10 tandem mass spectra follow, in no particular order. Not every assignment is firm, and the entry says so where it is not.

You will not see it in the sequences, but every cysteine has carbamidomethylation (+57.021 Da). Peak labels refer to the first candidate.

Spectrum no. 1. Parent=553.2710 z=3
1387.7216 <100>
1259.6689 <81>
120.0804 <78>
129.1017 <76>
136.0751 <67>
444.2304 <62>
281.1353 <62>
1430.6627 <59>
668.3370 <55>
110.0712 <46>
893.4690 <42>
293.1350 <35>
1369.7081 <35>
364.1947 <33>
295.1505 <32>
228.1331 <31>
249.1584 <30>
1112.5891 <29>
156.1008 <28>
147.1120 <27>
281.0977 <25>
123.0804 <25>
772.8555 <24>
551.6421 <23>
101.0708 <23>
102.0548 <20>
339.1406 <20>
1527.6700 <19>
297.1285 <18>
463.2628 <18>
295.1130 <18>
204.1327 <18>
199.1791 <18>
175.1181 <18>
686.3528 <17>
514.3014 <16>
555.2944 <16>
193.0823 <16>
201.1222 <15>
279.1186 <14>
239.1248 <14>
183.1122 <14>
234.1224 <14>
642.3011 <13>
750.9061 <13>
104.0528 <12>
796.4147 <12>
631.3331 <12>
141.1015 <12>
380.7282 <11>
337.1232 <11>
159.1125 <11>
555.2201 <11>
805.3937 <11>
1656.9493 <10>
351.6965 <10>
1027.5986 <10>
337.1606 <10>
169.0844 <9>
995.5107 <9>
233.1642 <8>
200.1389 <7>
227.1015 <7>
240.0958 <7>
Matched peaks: immonium H at 110.0712, immonium F at 120.0804, y_1-H2O at 129.1017, immonium Y at 136.0751, y_1 at 147.1120, a_2 at 200.1389, y_2 at 204.1327, b_2 at 228.1331, b_5-NH3++ at 337.1606, y_10++ at 642.3011, y_6 at 668.3370, y_12++ at 772.8555, y_7 at 805.3937, y_11 at 1430.6627, y_12-NH3 at 1527.6700
Proposed sequence: INFDK[+72.0211]YHPGYFGK
Estimated probability: 75%
Precursor neutral mass: 1656.791 Da

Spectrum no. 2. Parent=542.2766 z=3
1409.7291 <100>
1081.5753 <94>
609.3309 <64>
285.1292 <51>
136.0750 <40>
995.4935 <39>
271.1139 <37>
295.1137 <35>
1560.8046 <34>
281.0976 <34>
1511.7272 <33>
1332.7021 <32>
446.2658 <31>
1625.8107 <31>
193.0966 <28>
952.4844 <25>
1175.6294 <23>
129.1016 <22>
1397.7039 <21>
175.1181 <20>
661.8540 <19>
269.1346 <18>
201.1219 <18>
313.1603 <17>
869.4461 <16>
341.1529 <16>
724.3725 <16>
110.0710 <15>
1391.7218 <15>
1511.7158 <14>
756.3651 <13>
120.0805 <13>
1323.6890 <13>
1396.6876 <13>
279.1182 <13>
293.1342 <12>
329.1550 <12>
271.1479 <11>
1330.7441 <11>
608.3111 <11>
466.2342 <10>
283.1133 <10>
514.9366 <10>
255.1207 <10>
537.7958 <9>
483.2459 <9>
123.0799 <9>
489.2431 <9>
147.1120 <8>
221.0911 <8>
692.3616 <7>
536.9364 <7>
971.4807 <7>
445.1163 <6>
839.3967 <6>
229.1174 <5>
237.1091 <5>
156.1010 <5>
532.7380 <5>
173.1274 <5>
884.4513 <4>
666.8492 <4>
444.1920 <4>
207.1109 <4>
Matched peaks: immonium H at 110.0710, immonium F at 120.0805, immonium Y at 136.0750, y_1 at 175.1181, a_2 at 201.1219, b_2 at 229.1174, y_3 at 446.2658, y_10+++ at 466.2342, y_4 at 609.3309, b_6 at 756.3651, b_7 at 869.4461, b_8-CH4SO at 952.4844, y_10-CH4SO at 1332.7021, y_10 at 1396.6876, y_11 at 1511.7272
Proposed sequence: LDHKFDLM[+15.9949]YAK[+72.0211]R
Estimated probability: 75%
Precursor neutral mass: 1623.808 Da

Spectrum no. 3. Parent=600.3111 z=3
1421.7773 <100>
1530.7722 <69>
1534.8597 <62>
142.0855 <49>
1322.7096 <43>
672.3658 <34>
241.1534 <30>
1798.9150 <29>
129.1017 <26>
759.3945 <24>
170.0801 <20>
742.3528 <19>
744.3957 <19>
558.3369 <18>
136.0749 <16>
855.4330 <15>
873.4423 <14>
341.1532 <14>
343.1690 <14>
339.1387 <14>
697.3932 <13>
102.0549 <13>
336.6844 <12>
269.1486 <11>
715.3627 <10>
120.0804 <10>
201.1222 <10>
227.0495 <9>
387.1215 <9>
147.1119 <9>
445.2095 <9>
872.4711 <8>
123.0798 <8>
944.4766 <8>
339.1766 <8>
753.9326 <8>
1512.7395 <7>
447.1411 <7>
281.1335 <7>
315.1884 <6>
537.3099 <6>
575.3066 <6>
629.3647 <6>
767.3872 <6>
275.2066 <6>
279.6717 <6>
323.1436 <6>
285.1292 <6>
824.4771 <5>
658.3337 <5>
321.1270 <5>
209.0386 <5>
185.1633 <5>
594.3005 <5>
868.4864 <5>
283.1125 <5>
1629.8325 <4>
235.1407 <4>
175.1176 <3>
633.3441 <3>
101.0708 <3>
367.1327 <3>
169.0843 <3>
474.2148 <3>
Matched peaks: -
Proposed sequence: no confident match
Precursor neutral mass: 1797.911 Da

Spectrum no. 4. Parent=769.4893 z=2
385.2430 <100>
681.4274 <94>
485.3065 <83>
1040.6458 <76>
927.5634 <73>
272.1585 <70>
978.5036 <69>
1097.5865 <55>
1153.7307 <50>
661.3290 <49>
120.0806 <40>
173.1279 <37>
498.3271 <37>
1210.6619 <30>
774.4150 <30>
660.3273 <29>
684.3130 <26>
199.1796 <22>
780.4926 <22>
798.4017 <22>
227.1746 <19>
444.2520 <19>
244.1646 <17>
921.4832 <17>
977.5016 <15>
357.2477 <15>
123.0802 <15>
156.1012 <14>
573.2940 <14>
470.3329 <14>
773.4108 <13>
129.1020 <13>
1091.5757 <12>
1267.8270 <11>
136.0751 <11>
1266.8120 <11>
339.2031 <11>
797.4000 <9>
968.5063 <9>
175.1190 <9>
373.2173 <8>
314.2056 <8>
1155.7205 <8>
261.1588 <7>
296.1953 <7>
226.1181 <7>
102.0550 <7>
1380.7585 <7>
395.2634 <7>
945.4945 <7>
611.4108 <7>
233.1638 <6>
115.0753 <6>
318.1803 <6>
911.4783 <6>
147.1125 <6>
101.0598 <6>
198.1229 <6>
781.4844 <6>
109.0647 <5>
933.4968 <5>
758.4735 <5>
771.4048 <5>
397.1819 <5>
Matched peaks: immonium F at 120.0806, y_1-H2O at 129.1020, y_1 at 147.1125, a_1 at 173.1279, internal PQ-CO at 198.1229, internal II-CO at 199.1796, internal PQ at 226.1181, internal II at 227.1746, internal IF-CO at 233.1638, a_2 at 244.1646, internal IF at 261.1588, b_2 at 272.1585, internal VPV at 296.1953, internal PQL at 339.2031, a_3 at 357.2477, b_3 at 385.2430, a_4 at 470.3329, y_4 at 485.3065, b_4 at 498.3271, b_5 at 611.4108, y_6 at 681.4274, b_6 at 758.4735, y_7 at 780.4926, y_8 at 927.5634, y_9 at 1040.6458, y_10 at 1153.7307, y_11 at 1266.8120
Proposed sequence: K[+72.0211]AIIIFVPVPQLK
Estimated probability: 75%
Precursor neutral mass: 1536.964 Da

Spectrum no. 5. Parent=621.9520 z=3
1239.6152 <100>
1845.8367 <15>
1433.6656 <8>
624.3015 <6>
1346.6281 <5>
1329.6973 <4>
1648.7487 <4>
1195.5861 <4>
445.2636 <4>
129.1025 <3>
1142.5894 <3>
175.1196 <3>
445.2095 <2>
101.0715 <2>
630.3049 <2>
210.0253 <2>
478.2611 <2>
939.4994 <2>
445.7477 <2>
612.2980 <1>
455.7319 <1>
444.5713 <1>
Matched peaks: a_1 at 101.0715, y_1 at 175.1196, y_12++ at 630.3049, y_13 at 1346.6281, y_14 at 1433.6656, y_17 at 1648.7487
Proposed sequence: QSSGASSSSFSSSR[+14.0157]ASSSR
Estimated probability: 35%
Precursor neutral mass: 1862.834 Da

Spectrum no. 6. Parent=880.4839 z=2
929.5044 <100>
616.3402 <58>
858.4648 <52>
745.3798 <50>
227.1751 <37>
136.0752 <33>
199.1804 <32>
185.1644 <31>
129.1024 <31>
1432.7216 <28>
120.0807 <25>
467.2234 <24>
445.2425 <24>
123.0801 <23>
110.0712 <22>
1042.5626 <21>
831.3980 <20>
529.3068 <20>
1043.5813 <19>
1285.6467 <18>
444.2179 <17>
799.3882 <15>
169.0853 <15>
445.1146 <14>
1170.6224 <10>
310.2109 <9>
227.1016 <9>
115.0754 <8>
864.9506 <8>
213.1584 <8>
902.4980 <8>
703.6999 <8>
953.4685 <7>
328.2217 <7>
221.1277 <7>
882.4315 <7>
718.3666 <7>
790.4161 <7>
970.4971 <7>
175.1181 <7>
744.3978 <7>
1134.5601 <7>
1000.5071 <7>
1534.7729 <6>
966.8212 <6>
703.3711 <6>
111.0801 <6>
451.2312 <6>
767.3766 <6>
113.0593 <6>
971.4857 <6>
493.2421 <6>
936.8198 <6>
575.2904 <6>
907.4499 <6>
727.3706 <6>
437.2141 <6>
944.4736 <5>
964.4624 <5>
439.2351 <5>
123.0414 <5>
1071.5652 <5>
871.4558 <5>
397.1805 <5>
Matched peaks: immonium F at 120.0807, y_1 at 175.1181, a_2 at 199.1804, b_2 at 227.1751, b_3-H2O at 310.2109, b_3 at 328.2217, y_4 at 529.3068, y_5 at 616.3402, b_6 at 718.3666, y_6-H2O at 727.3706, y_6 at 745.3798, y_7 at 858.4648, b_8 at 902.4980, y_8 at 929.5044, y_12 at 1432.7216
Proposed sequence: ILTFDQLALESPK[+72.0211]GR
Estimated probability: 75%
Precursor neutral mass: 1758.953 Da

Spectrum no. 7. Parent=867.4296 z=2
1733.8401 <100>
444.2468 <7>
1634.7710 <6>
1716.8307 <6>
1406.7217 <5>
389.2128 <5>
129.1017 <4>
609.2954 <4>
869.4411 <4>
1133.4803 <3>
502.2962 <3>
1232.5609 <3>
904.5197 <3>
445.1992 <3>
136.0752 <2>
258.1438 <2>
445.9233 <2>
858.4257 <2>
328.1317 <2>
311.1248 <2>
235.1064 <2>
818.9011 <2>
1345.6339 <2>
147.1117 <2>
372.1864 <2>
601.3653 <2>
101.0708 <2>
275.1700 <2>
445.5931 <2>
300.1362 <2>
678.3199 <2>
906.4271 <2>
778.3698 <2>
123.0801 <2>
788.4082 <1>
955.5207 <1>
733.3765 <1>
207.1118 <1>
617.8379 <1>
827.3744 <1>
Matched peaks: -
Proposed sequence: no peptide assigned
Precursor neutral mass: 1732.845 Da

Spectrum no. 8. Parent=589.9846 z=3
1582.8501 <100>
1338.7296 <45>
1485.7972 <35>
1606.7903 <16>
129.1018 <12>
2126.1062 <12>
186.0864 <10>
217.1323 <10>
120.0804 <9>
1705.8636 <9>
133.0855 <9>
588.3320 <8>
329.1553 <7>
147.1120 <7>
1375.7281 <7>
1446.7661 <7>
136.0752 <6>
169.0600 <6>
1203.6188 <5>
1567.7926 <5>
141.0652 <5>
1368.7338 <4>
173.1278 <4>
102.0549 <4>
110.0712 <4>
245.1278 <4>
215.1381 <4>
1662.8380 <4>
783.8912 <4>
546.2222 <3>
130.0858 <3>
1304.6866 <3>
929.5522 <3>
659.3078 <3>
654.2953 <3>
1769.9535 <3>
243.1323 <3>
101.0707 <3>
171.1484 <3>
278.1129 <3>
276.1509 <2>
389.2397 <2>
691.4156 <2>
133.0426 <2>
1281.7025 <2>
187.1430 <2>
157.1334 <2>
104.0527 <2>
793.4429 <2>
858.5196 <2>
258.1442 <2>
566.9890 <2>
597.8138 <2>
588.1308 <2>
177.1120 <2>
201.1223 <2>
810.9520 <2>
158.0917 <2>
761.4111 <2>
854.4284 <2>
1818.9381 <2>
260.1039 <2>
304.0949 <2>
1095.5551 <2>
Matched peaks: immonium E at 102.0549, immonium H at 110.0712, immonium F at 120.0804, y_1-H2O at 129.1018, y_1-NH3 at 130.0858, y_1 at 147.1120, a_2 at 158.0917, b_2-NH3 at 169.0600, b_2 at 186.0864, internal LE-CO at 215.1381, internal PF-CO at 217.1323, internal LE at 243.1323, internal PF at 245.1278, y_2-H2O at 258.1442, y_2 at 276.1509, y_3 at 389.2397, y_7 at 858.5196, y_8 at 929.5522, y_12 at 1281.7025, y_13 at 1338.7296, y_14 at 1485.7972, y_15 at 1582.8501
Proposed sequence: ANPFGGASHAK[+72.0211]GIVLEK
Estimated probability: 75%
Precursor neutral mass: 1766.932 Da

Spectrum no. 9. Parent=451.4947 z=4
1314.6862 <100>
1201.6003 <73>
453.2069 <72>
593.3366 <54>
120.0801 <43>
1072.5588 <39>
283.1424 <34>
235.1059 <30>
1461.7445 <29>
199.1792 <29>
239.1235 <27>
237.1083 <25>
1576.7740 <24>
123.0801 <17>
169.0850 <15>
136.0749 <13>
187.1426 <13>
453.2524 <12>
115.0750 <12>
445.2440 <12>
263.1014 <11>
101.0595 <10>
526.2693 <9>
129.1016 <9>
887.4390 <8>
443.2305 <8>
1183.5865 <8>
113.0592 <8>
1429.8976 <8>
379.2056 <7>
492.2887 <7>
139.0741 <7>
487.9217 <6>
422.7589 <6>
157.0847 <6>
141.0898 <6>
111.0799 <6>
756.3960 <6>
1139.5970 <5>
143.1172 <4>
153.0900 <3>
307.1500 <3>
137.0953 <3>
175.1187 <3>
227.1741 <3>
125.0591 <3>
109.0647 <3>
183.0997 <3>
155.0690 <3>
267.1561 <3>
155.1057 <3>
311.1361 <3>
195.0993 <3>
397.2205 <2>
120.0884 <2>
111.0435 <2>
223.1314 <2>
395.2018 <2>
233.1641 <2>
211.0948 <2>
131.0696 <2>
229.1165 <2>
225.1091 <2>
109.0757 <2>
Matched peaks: -
Proposed sequence: unassigned
Precursor neutral mass: 1801.950 Da

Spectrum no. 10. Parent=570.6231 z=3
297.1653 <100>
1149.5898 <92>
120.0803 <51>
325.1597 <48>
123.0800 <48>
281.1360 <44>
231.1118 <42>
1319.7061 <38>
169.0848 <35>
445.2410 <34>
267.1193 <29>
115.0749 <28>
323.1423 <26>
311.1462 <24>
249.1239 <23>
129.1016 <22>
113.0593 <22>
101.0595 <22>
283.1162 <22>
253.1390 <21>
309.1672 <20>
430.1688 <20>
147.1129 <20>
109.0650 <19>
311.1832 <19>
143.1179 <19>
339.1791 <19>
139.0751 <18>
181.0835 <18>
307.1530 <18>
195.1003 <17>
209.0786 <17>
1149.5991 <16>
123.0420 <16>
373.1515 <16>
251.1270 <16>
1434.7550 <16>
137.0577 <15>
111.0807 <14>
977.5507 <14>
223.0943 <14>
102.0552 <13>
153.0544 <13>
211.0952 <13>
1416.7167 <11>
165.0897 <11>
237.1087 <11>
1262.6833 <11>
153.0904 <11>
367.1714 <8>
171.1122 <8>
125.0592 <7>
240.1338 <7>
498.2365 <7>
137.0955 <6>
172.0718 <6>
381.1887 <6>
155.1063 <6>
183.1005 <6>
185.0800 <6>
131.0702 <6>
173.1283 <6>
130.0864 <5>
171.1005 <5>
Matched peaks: a_1 at 102.0552, immonium F at 120.0803, y_1-H2O at 129.1016, y_1-NH3 at 130.0864, y_1 at 147.1129, a_2 at 249.1239, b_3-H2O at 373.1515, b_4-H2O at 430.1688, y_7 at 977.5507, y_9 at 1149.5991, y_10 at 1262.6833, y_11 at 1319.7061, y_12-NH3 at 1416.7167
Proposed sequence: EFNGLGDCLTK[+68.0262]IFK
Estimated probability: 35%
Precursor neutral mass: 1708.847 Da

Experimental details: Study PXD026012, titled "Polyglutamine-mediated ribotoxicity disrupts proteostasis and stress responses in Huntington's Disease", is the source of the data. Species in the dataset: Homo sapiens and Mus musculus. Polysome or detergent-resistant aggregate proteins precipitated with methanol-chloroform, reduced, alkylated and trypsin digested in urea. Peptides were separated by nanoLC on a C18 EASY-Spray column and analysed by data-dependent MS/MS on a Q Exactive Plus or Orbitrap Elite. Enzyme: trypsin. The peak lists were processed by MaxQuant, which moves fragments of known charge to their 1+ m/z.